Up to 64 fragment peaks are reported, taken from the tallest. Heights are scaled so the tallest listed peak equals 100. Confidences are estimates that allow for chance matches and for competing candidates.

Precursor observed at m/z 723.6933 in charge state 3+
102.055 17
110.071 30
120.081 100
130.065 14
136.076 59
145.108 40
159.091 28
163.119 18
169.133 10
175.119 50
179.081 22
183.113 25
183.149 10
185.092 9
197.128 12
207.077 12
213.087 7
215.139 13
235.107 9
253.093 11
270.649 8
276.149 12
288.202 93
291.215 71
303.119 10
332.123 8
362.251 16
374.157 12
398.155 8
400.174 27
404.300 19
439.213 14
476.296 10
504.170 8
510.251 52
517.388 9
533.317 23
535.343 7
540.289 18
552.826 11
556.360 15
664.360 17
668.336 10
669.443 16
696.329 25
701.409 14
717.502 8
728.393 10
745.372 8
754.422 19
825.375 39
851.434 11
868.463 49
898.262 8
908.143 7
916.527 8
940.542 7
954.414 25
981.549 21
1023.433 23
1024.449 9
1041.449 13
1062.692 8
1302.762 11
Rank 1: (itraq4)-MYAWEESFINTIHDIR
P(correct): 99%
Chemical formula: C96[13C]3H145N24[15N]O28S; Calculated mass: 2168.0483 Da; Error: +4.5 ppm; Explained intensity: 61%; Bond coverage: 13 of 15; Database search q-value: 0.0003; Protein match: ATP-binding cassette sub-family C member 12 (Abcc12, Q80WJ6); Protein positions: 315-330; Residues whose order the peaks leave open: T11-I12, H13-D14
What each peak is:
- 102.055: imm. E
- 110.071: imm. H
- 120.081: imm. F
- 136.076: imm. Y
- 145.108: intact tag
- 159.091: imm. W
- 175.119: y1
- 197.128: internal TI-H2O
- 215.139: internal TI
- 235.107: internal YA
- 253.093: internal HD
- 270.649: y4++
- 276.149: b1
- 288.202: y2
- 439.213: b2
- 510.251: b3
- 540.289: y4
- 668.336: a4
- 696.329: b4
- 754.422: y6
- 825.375: b5
- 851.434: y7-NH3
- 868.463: y7
- 954.414: b6
- 981.549: y8
- 1023.433: b7-H2O
- 1041.449: b7

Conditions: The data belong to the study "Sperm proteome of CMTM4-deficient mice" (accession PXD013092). Species of origin: Mus musculus. Experimental condition: material: sperm; itraq mix: Cmtm4 knockout and wild type. Proteolytic enzyme: trypsin. Source instrument: Q Exactive.